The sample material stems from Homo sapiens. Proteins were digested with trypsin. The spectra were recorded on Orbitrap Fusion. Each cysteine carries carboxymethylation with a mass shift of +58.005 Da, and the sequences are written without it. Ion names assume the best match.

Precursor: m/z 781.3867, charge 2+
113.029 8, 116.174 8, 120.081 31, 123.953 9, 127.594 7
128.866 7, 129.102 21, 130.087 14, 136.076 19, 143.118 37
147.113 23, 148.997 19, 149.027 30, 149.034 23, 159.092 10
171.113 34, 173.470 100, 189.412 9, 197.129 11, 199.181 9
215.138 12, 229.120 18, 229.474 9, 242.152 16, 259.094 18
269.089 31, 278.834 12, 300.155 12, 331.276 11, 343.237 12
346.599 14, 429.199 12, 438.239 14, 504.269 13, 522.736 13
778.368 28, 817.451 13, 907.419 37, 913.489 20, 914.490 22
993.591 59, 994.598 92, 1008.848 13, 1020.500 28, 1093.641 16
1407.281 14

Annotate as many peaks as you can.
907.419 (y7); 143.118 (a2); 171.113 (b2); 778.368 (y6); 1020.500 (y8); 147.113 (y1); 129.102 (y1-18); 130.087 (y1-17); 504.269 (y4); 429.199 (b4); 300.155 (b3)

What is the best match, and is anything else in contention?
AVEELLECLDLEK
How sure: very high, 99%
Also possible: none found

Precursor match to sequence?
The theoretical value, m/z 781.3869, yields a relative error of -0.3 ppm.